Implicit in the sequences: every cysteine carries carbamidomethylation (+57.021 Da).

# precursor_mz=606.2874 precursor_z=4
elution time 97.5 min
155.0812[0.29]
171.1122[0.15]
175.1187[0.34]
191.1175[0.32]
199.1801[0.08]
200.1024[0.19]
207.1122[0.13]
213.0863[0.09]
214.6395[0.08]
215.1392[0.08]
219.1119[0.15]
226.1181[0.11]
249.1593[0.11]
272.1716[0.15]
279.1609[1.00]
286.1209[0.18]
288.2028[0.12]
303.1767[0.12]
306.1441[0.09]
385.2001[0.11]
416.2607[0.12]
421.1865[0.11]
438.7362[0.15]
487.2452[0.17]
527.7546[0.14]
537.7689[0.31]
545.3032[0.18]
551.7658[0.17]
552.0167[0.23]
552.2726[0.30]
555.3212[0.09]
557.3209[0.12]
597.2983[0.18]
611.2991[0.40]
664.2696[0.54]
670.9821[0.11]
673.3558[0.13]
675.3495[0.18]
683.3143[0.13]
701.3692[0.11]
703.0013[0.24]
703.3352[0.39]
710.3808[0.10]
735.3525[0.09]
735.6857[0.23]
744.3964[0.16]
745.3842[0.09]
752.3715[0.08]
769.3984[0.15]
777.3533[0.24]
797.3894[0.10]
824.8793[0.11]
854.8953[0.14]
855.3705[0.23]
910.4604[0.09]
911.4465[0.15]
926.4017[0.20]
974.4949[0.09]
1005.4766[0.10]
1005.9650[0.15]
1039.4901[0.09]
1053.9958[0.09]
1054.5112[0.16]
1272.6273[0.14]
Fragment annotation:
y1 +R	175.1187
y2 +P	272.1716
y3++ +R	214.6395
y4++ +E	279.1609
y6 +PD	769.3984
y6++	385.2001
y8++ +GF	487.2452
y9++ +T	537.7689
y10++ +F	611.2991
y11++ +K	675.3495
y13++ +ED	797.3894
y14++ +D	854.8953
y15++ +I	911.4465
y17++ +GM	1005.4766
y18++ +P	1053.9958
y18+++	703.0013
y19+++ +P	735.3525
y19++++	551.7658
b2 +FA	219.1119
y6-NH3	752.3715
a2	191.1175
internal PGM	286.1209
internal FTG	306.1441
y19++++ isotope	552.0167
y19++++ 2nd isotope	552.2726
y18+++ isotope	703.3352
y19+++ isotope	735.6857
Best hit: FAPPGMIDEDKFTGFPDERPR [90%]
PTMs: none | Chemical formula: C109H160N28O33S | Precursor mass error: -9.0 ppm | Protein match: ABC transporter, transmembrane ATP-binding protein, putative (SPO0574, Q5LVX1) | Position in protein: 353-373 | Organism: Ruegeria pomeroyi | Measured neutral mass: 2421.120 Da | Order taken from the database: F1-A2, G5-M6, E9-D10, G14-F15, P16-D17
Apparently also in the isolation window: LLEQAEAEGMAQELGAR, charge 3, m/z 605.97; its peaks: y3 303.1767, y4 416.2607, y5 545.3032, y7 744.3964

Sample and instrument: Species in the dataset: Alteromonas macleodii and Ruegeria pomeroyi DSS-3. Experimental condition: strain: DSS-3; material: cells; medium: acetate. Protein digestion was performed with trypsin. For these measurements the instrument was Orbitrap Fusion.